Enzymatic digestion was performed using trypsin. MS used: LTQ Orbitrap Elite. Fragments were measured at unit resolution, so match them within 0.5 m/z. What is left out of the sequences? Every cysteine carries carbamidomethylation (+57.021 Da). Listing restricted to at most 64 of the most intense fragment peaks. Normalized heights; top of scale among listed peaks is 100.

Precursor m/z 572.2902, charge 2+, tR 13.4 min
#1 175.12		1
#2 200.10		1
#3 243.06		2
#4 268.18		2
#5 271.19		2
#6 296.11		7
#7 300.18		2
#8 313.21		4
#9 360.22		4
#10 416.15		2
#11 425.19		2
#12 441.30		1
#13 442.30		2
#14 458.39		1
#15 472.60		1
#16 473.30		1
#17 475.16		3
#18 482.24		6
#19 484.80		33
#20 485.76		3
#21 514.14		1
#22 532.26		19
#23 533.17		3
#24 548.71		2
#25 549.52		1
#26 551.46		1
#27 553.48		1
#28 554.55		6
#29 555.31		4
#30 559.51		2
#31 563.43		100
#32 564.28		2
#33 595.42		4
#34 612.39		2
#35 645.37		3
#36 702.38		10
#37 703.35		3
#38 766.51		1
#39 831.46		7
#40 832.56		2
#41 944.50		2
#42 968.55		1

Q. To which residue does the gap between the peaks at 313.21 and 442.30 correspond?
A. Measured gap 129.09 versus residue mass 129.04: a match to glutamate (E).

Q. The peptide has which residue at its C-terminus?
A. R, arginine.

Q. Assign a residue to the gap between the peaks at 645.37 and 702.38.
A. Delta = 57.01; match: glycine (G) (residue mass 57.02).

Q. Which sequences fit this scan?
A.
1. QAIEGLGDGQR | almost certain, 99%

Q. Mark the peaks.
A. y_1+ at 175.12, b_3-NH3+ at 296.11, b_3+ at 313.21, y_3+ at 360.22, y_8++ at 416.15, b_4+ at 442.30, y_4+ at 475.16, b_5-NH3+ at 482.24, y_5+ at 532.26, y_5+ isotope at 533.17, precursor-H2O++ at 563.43, b_6-NH3+ at 595.42, b_6+ at 612.39, y_6+ at 645.37, y_7+ at 702.38, y_7+ isotope at 703.35, y_8+ at 831.46, y_8+ isotope at 832.56, y_9+ at 944.50

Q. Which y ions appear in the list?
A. y1, y3, y4, y5, y6, y7, y8 and y9.